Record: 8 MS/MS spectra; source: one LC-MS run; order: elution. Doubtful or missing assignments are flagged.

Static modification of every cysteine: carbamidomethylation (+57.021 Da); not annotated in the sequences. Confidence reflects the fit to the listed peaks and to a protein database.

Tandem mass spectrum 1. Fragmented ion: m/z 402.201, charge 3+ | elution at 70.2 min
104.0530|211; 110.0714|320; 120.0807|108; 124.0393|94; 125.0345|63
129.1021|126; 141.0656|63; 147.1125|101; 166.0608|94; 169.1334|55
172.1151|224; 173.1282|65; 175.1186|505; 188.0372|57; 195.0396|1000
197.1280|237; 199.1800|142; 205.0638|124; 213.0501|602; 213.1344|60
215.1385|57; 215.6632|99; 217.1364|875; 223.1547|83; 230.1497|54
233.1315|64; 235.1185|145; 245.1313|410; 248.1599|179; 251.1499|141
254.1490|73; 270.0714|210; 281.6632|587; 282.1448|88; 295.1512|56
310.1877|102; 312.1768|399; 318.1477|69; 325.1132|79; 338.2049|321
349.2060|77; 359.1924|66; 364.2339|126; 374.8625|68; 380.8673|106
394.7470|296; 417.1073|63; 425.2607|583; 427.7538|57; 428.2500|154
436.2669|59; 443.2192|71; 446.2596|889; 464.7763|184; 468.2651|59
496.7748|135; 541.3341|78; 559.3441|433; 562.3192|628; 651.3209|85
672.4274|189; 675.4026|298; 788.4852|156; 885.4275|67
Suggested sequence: DN(-nh3)GM(ox)LLHIHR (75%) / other (25%)
Explained peaks: 104.0530 is imm. M | 110.0714 is imm. H | 175.1186 is y1 | 195.0396 is b2-H2O | 205.0638 is internal GM(ox) | 213.0501 is b2 | 213.1344 is y3 2+ | 223.1547 is internal LH-CO | 251.1499 is internal LH | 270.0714 is b3 | 281.6632 is y4 2+ | 295.1512 is y2-NH3 | 312.1768 is y2 | 318.1477 is internal GM(ox)L | 338.2049 is y5 2+ | 364.2339 is internal LLH | 380.8673 is prec-CH4SO 3+ | 394.7470 is y6 2+ | 417.1073 is b4 | 425.2607 is y3 | 436.2669 is y7-CH4SO 2+ | 464.7763 is y8-CH4SO 2+ | 468.2651 is y7 2+ | 496.7748 is y8 2+ | 562.3192 is y4 | 675.4026 is y5 | 788.4852 is y6

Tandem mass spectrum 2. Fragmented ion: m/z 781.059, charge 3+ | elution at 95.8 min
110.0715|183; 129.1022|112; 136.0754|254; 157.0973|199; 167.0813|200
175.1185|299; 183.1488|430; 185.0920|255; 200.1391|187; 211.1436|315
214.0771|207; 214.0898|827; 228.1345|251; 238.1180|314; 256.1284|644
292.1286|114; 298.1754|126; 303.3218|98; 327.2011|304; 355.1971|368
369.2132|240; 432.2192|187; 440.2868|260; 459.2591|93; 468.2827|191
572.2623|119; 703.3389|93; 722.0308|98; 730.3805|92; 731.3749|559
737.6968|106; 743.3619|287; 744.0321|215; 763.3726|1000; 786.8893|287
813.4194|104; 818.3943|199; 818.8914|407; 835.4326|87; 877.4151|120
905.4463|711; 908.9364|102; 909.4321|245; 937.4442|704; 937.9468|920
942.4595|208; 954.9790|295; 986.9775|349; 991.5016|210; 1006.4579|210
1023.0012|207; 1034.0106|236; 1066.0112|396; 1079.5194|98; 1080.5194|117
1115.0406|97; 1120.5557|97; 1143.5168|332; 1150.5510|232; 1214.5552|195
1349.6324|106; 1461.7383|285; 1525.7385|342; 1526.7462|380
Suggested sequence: IPSAVGYQPTLSREM(ox)GALQER with a sodium ion in place of a proton (+21.982 Da) (unlocalised) (40%) / other (60%)
Explained peaks: 136.0754 is imm. Y | 175.1185 is y1 | 183.1488 is a2 | 211.1436 is b2 | 228.1345 is internal AVG | 238.1180 is internal PSA-H2O | 256.1284 is internal PSA | 298.1754 is b3 | 355.1971 is internal PSAV | 369.2132 is b4 | 432.2192 is y3 | 440.2868 is a5 | 468.2827 is b5 | 731.3749 is y13-CH4SO 2+ | 743.3619 is y20 3+ | 763.3726 is y13 2+ | 818.3943 is y14-H2O 2+ | 818.8914 is y14-NH3 2+ | 905.4463 is y16-CH4SO 2+ | 908.9364 is y15 2+ | 937.4442 is y16 2+ | 937.9468 is y16 2+ isotope | 954.9790 is y17-CH4SO 2+ | 986.9775 is y17 2+ | 1034.0106 is y19-CH4SO 2+ | 1066.0112 is y19 2+ | 1150.5510 is y10-CH4SO | 1214.5552 is y10 | 1461.7383 is y13-CH4SO | 1525.7385 is y13 | 1526.7462 is y13 isotope

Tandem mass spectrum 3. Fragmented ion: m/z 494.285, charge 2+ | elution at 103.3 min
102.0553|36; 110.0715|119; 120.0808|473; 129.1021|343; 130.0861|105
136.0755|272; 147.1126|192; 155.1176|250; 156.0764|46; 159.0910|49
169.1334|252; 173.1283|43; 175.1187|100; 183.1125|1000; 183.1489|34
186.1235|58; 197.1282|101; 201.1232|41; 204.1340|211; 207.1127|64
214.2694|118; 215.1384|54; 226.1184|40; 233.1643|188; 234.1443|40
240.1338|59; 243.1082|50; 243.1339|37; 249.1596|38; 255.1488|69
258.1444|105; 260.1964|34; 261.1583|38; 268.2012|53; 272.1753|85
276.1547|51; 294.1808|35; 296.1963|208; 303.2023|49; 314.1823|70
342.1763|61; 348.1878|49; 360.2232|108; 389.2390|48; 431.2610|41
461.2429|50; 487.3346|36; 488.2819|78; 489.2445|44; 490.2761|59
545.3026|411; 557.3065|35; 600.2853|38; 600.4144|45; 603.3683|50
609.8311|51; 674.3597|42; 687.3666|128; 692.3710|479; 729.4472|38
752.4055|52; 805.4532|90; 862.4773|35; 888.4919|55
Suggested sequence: (+26)-VGLFGGAGVGK (85%) / other (15%)
Matched intensity: 61%
Explained peaks: 120.0808 is imm. F | 129.1021 is y1-H2O | 130.0861 is y1-NH3 | 147.1126 is y1 | 155.1176 is a2 | 183.1125 is b2 | 186.1235 is y2-H2O | 204.1340 is y2 | 233.1643 is internal LF-CO | 243.1082 is internal GGAG | 261.1583 is internal LF | 268.2012 is a3 | 296.1963 is b3 | 303.2023 is y3 | 360.2232 is y4 | 431.2610 is y5 | 488.2819 is y6 | 545.3026 is y7 | 557.3065 is b6 | 692.3710 is y8 | 805.4532 is y9 | 862.4773 is y10

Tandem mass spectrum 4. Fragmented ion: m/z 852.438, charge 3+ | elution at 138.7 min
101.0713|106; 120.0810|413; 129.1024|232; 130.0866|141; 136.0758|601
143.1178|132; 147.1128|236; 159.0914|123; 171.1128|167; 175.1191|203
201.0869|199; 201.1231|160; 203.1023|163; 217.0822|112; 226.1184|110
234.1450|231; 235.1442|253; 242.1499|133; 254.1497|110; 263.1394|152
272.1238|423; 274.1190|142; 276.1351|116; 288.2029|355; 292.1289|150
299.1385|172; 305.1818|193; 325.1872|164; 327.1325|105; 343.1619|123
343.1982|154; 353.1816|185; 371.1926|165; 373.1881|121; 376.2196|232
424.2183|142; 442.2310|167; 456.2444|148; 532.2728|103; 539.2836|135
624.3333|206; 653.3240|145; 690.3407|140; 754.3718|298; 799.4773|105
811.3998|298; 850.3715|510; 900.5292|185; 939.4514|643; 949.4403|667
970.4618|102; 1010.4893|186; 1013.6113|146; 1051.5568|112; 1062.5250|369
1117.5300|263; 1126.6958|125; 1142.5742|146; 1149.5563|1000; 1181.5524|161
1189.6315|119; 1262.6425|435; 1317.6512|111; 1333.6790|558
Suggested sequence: FGSVVNIASIVGETGNAGQTNYAASK (90%)
Matched intensity: 31%
Explained peaks: 101.0713 is imm. Q | 120.0810 is imm. F | 129.1024 is y1-H2O | 130.0866 is y1-NH3 | 136.0758 is imm. Y | 147.1128 is y1 | 234.1450 is y2 | 274.1190 is b3-H2O | 292.1289 is b3 | 305.1818 is y3 | 343.1982 is internal GSVV | 373.1881 is b4-H2O | 376.2196 is y4 | 539.2836 is y5 | 653.3240 is y6 | 754.3718 is y7 | 939.4514 is y9 | 1010.4893 is y10 | 1181.5524 is y12

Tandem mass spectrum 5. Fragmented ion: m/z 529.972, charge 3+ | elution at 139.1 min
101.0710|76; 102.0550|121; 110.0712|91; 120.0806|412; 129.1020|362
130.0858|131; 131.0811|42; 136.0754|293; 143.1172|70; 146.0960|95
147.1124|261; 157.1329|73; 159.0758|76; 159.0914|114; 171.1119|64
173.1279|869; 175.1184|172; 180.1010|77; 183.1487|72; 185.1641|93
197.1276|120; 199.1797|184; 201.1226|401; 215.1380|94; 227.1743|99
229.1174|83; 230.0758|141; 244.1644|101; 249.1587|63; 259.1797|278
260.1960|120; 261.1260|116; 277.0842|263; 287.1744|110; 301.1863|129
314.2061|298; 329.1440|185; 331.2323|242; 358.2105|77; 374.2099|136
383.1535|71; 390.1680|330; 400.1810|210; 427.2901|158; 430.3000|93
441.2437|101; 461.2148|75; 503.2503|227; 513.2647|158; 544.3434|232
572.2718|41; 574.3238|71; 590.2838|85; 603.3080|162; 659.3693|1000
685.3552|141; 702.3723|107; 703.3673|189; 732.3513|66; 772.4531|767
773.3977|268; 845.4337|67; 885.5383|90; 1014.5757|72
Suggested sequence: TVIIM(ox)ELIN(deam)NVALK (95%)
Matched intensity: 67%
Explained peaks: 102.0550 is imm. E | 129.1020 is y1-H2O | 130.0858 is y1-NH3 | 143.1172 is internal VA-CO | 147.1124 is y1 | 171.1119 is internal VA | 173.1279 is a2 | 199.1797 is internal II-CO | 201.1226 is b2 | 227.1743 is internal II | 229.1174 is internal IN(deam) | 230.0758 is internal N(deam)N | 260.1960 is y2 | 261.1260 is internal IM(ox) | 277.0842 is internal M(ox)E | 314.2061 is b3 | 329.1440 is internal N(deam)NV | 331.2323 is y3 | 374.2099 is internal IIM(ox) | 390.1680 is internal IM(ox)E | 400.1810 is internal N(deam)NVA | 427.2901 is b4 | 430.3000 is y4 | 503.2503 is internal IIM(ox)E | 544.3434 is y5 | 574.3238 is b5 | 659.3693 is y6 | 685.3552 is b6-H2O | 703.3673 is b6 | 772.4531 is y7 | 885.5383 is y8 | 1014.5757 is y9

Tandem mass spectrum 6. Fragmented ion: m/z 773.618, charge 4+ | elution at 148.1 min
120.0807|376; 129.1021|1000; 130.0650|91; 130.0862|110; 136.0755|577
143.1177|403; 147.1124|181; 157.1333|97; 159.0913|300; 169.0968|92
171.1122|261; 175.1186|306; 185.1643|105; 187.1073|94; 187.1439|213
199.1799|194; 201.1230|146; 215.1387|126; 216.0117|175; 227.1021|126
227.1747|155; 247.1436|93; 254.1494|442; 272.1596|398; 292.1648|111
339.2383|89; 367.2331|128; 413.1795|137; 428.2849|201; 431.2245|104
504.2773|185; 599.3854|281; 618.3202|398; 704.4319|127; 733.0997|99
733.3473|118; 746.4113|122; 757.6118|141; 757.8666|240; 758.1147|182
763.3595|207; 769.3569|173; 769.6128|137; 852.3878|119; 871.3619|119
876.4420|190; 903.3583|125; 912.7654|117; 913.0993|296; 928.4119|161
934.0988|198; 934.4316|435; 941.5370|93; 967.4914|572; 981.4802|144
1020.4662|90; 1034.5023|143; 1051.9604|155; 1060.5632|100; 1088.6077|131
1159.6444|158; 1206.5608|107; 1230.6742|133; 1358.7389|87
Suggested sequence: YKDLQDIIAILGM(ox)DELSEEDKNTVER with a calcium ion in place of two protons (+37.947 Da); the site is not settled (40%) / other (60%)
Explained peaks: 136.0755 is imm. Y | 175.1186 is y1 | 292.1648 is b2 | 431.2245 is y7 2+ | 504.2773 is y4 | 618.3202 is y5 | 746.4113 is y6 | 757.6118 is prec-CH4SO 4+ | 757.8666 is prec-CH4SO 4+ isotope | 758.1147 is prec-CH4SO 4+ 2nd isotope | 763.3595 is b6 | 769.3569 is prec-NH3 4+ | 769.6128 is prec-NH3 4+ isotope | 871.3619 is y15-CH4SO 2+ | 876.4420 is b7 | 903.3583 is y15 2+ | 934.0988 is y24 3+ | 934.4316 is b16-H2O 2+ | 1051.9604 is y18 2+ | 1060.5632 is b9 | 1206.5608 is y10

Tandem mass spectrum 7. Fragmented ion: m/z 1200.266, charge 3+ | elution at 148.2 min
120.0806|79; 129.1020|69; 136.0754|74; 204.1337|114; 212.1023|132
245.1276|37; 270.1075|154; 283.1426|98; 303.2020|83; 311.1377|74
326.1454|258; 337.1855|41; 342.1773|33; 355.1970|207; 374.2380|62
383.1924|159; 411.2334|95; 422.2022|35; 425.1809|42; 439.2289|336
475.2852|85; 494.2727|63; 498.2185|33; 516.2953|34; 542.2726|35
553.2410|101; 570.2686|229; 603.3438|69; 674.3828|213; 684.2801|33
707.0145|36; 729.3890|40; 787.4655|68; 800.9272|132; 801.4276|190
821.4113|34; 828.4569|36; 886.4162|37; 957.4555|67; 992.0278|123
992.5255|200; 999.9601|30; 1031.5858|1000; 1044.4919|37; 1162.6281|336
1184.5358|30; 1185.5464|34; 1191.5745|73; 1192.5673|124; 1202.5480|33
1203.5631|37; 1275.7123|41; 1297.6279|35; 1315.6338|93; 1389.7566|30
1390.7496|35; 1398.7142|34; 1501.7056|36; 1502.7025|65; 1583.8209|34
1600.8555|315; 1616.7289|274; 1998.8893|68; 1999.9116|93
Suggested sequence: YFNPVGAHASGTIGEDPN(deam)GIPNNLMPFIAQTAVGK (75%) / YFNPVGAHASGTIGEDPNGIPNNLMPFIAQTAVGK as its M+1 isotope (15%)
Either deamidation, or the instrument picked a heavier isotope.
Explained peaks (first sequence): 120.0806 is imm. F | 129.1020 is y1-H2O | 136.0754 is imm. Y | 204.1337 is y2 | 212.1023 is internal NP | 245.1276 is internal PF | 270.1075 is internal PN(deam)G | 283.1426 is a2 | 303.2020 is y3 | 311.1377 is b2 | 326.1454 is internal PNN | 342.1773 is internal NNL | 374.2380 is y4 | 383.1924 is internal PN(deam)GI | 425.1809 is b3 | 439.2289 is internal IPNN | 475.2852 is y5 | 516.2953 is y10 2+ | 570.2686 is internal PNNLM | 603.3438 is y6 | 674.3828 is y7 | 787.4655 is y8 | 800.9272 is y15 2+ | 801.4276 is y15 2+ isotope | 886.4162 is b8 | 957.4555 is b9 | 992.0278 is y19 2+ | 992.5255 is y19 2+ isotope | 999.9601 is b20 2+ | 1031.5858 is y10 | 1044.4919 is b10 | 1162.6281 is y11 | 1184.5358 is b12-H2O | 1185.5464 is b12-H2O isotope | 1202.5480 is b12 | 1275.7123 is y12 | 1297.6279 is b13-H2O | 1315.6338 is b13 | 1389.7566 is y13 | 1390.7496 is y13 isotope | 1501.7056 is b15 | 1502.7025 is b15 isotope | 1583.8209 is y15-NH3 | 1600.8555 is y15 | 1616.7289 is b16

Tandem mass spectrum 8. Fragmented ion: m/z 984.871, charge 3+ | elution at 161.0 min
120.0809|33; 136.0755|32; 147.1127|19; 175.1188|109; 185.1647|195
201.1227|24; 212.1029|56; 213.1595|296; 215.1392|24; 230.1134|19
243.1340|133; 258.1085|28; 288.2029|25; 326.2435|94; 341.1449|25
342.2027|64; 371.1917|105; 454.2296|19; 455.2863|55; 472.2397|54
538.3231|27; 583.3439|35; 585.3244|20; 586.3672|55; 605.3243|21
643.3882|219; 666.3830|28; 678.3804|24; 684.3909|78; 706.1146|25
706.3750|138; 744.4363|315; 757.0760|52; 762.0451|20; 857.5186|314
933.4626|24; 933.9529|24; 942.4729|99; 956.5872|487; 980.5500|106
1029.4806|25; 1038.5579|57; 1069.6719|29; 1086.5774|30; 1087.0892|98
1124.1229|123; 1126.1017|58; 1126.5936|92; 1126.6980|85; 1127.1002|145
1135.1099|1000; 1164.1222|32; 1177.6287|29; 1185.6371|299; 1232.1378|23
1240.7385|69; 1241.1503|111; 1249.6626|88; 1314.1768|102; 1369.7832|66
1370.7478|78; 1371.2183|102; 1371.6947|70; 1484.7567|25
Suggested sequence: LVLEQTPPDLAGDIVENGIVLTGGGALIR and a sodium ion in place of a proton (+21.982 Da), position not fixed by the fragments (90%)
Explained peaks: 175.1188 is y1 | 185.1647 is a2 | 212.1029 is internal QT-H2O | 213.1595 is b2 | 215.1392 is internal LT | 230.1134 is internal QT | 243.1340 is internal LE | 258.1085 is internal EQ | 288.2029 is y2 | 326.2435 is b3 | 342.2027 is internal VLE | 371.1917 is internal LEQ | 454.2296 is internal PDLAG | 455.2863 is b4 | 472.2397 is internal LEQT | 583.3439 is b5 | 586.3672 is y6 | 643.3882 is y7 | 666.3830 is b6-H2O | 684.3909 is b6 | 744.4363 is y8 | 857.5186 is y9 | 956.5872 is y10 | 980.5500 is y20 2+ | 1069.6719 is y11 | 1086.5774 is y22 2+ | 1126.1017 is y23-H2O 2+ | 1126.5936 is y23-NH3 2+ | 1126.6980 is y12 | 1127.1002 is y23-NH3 2+ isotope | 1135.1099 is y23 2+ | 1185.6371 is y24 2+ | 1240.7385 is y13 | 1241.1503 is y25-NH3 2+ | 1249.6626 is y25 2+ | 1314.1768 is y26 2+ | 1369.7832 is y14 | 1484.7567 is b14

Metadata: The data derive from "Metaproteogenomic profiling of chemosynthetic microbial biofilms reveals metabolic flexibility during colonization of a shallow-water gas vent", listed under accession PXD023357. Conditions of this sample: organism: microbial mat metagenome (Epsilon- and Gammaproteobacteria); material: filamentous microbial biofilm; setting: shallow-water marine gas vent, about 3 m depth; extract: total protein, Laemmli buffer and urea, in-gel trypsin digest; method: label-free nanoLC-MS/MS, C18, Q Exactive HF, data-dependent acquisition. Protein digestion was performed with trypsin.